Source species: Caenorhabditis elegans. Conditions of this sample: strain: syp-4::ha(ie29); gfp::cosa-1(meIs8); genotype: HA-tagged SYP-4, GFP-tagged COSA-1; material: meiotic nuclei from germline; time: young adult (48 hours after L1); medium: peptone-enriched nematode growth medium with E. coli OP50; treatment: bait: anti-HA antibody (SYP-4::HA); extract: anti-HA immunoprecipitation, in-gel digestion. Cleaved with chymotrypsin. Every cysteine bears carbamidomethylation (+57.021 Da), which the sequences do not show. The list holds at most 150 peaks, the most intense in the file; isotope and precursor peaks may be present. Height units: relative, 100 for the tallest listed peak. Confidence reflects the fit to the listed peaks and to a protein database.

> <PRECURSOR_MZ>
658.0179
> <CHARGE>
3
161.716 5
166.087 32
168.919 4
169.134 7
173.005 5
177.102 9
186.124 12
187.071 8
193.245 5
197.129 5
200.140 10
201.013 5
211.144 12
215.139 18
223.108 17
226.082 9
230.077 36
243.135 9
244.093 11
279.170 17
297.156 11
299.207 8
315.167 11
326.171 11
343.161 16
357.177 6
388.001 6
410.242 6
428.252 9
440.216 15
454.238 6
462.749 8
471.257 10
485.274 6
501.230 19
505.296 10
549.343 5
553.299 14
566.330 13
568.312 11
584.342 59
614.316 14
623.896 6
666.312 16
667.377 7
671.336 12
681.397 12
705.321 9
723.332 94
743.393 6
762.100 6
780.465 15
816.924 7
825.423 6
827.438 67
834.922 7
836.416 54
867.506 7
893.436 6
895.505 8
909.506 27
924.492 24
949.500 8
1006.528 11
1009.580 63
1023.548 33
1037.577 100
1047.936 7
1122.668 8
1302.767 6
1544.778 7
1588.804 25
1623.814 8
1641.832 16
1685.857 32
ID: DNLKIPVENLLGKEGEGF
Match confidence: secure
Mods: none | Elemental formula: C88H142N22O29 | Calculated monoisotopic mass: 1971.0313 Da | Error: +0.3 ppm | Matched intensity: 45% | Neutral mass: 1971.032 Da | Order not fixed by the main ion series: D1-N2, K13-E16
Labelled peaks: 166.09 y1; 223.11 y2; 226.08 internal-GEG-H2O; 230.08 b2; 244.09 internal-GEG; 299.21 internal-LGK; 315.17 a3; 326.17 internal-PVE; 343.16 b3; 357.18 internal-ENL; 428.25 internal-LGKE; 440.22 internal-PVEN; 471.26 b4; 553.30 internal-PVENL; 566.33 b5-H2O; 584.34 b5; 666.31 y6; 681.40 b6; 705.32 y7-H2O; 723.33 y7; 780.47 b7; 836.42 y8; 909.51 b8; 949.50 y9; 1006.53 b9-NH3; 1023.55 b9